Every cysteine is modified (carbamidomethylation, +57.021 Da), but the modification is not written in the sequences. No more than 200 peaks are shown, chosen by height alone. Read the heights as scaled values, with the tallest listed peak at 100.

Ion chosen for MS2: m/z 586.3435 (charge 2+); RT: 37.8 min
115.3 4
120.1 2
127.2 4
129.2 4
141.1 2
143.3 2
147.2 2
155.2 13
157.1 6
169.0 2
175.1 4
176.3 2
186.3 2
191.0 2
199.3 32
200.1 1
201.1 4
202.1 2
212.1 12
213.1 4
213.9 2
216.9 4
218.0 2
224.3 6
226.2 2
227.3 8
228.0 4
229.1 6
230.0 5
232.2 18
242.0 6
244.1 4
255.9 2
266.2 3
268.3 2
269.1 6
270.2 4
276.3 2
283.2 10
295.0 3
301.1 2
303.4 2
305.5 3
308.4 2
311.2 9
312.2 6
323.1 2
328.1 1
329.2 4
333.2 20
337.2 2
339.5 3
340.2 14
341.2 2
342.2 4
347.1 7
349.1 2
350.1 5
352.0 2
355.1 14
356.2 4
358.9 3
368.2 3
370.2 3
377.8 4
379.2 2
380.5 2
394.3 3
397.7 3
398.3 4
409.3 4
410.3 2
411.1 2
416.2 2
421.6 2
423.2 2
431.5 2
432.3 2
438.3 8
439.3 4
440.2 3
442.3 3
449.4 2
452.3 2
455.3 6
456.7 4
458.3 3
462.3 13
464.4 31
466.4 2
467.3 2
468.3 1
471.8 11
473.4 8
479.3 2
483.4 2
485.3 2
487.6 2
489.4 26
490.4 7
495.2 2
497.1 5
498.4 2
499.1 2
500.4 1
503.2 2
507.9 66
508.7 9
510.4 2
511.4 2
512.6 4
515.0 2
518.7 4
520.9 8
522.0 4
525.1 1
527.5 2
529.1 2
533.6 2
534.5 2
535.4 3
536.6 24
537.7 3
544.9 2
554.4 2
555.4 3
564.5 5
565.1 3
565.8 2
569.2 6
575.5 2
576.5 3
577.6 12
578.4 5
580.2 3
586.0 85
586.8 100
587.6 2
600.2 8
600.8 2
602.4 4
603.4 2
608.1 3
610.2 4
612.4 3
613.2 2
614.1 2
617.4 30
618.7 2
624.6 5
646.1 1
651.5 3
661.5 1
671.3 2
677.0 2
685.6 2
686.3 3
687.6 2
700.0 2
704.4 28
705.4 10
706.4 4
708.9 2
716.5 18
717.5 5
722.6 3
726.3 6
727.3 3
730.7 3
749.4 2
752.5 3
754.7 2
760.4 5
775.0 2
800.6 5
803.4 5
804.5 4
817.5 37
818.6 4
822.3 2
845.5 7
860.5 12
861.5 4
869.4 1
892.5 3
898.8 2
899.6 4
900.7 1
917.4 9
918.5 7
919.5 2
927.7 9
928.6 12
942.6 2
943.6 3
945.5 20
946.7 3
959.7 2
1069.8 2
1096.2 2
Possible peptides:
1. LLQTVQGVGTR (very high)
Calculated mass: 1170.6721 Da
Matched intensity: 25%
Bond coverage: 9 of 10
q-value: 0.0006
Source protein: Holliday junction branch migration complex subunit RuvA (ruvA, A9W1B3)
Organism: Methylorubrum extorquens
Measured neutral mass: 1170.672 Da
Residues whose order the peaks leave open: none
Fragment matches:
157.1 y1-H2O
175.1 y1
199.3 a2
227.3 b2
276.3 y2
333.2 y3
337.2 b3-H2O
355.1 b3
356.2 b3 M+1
432.3 y4
438.3 b4-H2O
464.4 y9-H2O(2+)
473.4 y9(2+)
489.4 y5
490.4 y5 M+1
555.4 b5
577.6 precursor-H2O(2+)
617.4 y6
716.5 y7
717.5 y7 M+1
817.5 y8
818.6 y8 M+1
945.5 y9
946.7 y9 M+1

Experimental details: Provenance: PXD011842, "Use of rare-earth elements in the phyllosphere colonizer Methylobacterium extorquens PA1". Organism: Methylorubrum extorquens PA1. Sample details: strain: PA1; material: bacterial cells. Peptides were generated by digestion with trypsin. The mass spectrometer used was Orbitrap Fusion, with HCD as the fragmentation method. Fragment masses are of low resolution, good to about 0.5 m/z.